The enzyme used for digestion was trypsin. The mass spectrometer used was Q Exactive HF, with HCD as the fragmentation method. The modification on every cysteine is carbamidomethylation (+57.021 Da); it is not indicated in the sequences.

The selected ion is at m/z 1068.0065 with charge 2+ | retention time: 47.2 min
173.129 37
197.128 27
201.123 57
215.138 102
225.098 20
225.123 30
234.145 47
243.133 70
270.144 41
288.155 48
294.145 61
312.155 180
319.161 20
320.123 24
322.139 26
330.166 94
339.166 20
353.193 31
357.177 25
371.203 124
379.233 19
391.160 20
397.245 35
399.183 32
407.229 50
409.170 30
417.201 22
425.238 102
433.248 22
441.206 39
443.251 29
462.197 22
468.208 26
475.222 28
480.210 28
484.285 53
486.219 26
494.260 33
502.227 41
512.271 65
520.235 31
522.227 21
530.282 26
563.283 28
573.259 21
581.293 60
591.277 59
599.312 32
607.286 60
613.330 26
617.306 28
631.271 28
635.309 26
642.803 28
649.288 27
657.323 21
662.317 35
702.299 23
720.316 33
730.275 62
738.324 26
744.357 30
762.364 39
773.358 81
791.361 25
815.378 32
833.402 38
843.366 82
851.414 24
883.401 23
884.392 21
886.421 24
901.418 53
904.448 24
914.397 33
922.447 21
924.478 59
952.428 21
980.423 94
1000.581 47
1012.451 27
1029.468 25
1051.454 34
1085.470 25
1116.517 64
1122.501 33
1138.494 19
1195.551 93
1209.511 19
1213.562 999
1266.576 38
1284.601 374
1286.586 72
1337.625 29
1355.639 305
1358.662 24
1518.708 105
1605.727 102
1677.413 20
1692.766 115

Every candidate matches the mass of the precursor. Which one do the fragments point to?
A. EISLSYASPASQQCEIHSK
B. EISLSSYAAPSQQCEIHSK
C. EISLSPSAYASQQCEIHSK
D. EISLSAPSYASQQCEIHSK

Select B (EISLSSYAAPSQQCEIHSK).

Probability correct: 99%
Ions assigned: 173.129 is int IS-CO | 201.123 is int IS | 215.138 is a2 | 225.098 is int HS | 225.123 is b2-H2O | 234.145 is y2 | 243.133 is b2 | 270.144 is int SLS-H2O | 288.155 is int SLS | 312.155 is b3-H2O | 322.139 is int SYA | 330.166 is b3 | 353.193 is y3-H2O | 371.203 is y3 | 409.170 is int SSYA | 425.238 is b4-H2O | 441.206 is int PSQQ | 443.251 is b4 | 484.285 is y4 | 512.271 is b5-H2O | 530.282 is b5 | 607.286 is y10++ | 613.330 is y5 | 617.306 is b6 | 642.803 is y11++ | 762.364 is b7-H2O | 773.358 is y6 | 833.402 is b8-H2O | 851.414 is b8 | 883.401 is y7-H2O | 884.392 is y7-NH3 | 901.418 is y7 | 904.448 is b9-H2O | 922.447 is b9 | 1012.451 is y8-NH3 | 1029.468 is y8 | 1116.517 is y9 | 1195.551 is y10-H2O | 1213.562 is y10 | 1266.576 is y11-H2O | 1284.601 is y11 | 1337.625 is y12-H2O | 1355.639 is y12 | 1518.708 is y13 | 1605.727 is y14 | 1692.766 is y15